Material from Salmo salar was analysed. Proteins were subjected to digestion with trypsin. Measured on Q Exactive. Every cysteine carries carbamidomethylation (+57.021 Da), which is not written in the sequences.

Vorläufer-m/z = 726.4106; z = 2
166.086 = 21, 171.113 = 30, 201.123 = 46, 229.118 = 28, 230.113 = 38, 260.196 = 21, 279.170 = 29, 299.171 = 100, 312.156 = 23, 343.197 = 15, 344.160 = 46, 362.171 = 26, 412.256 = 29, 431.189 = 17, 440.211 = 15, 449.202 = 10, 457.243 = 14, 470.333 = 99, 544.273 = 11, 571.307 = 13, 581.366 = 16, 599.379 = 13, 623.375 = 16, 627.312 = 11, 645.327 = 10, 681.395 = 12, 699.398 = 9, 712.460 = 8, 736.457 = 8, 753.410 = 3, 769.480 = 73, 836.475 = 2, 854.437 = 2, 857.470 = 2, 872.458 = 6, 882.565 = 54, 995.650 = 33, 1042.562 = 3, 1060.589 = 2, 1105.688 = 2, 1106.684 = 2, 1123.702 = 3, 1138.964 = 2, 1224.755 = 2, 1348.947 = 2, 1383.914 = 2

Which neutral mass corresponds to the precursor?
1450.807 Da, from (m/z − 1.00728) × 2.

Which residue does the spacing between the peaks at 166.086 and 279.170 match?
The interval measures 113.084 and matches leucine or isoleucine (L/I), residue mass 113.084.

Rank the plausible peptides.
{"GIQIVTSPYTILF": "99%"}

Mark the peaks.
166.086 [y1]; 279.170 [y2]; 753.410 [y6]; 171.113 [b2]; 299.171 [b3]; 412.256 [b4]; 699.398 [b7]; 681.395 [b7-H2O]; 1042.562 [b10-H2O]; 344.160 [internal PYT-H2O]; 362.171 [internal PYT]; 449.202 [internal TSPY]

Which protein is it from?
Complement C3 (LOC106595495, A0A1S3QRL5), residues 358 to 370 (other genes whose proteins hold it: 3).

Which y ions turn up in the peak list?
y1, y2 and y6.

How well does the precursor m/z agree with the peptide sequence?
Calc. m/z 726.4109, error -0.4 ppm.

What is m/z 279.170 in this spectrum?
m/z 279.170 = y2; the last 2 residues (LF), charge 1+.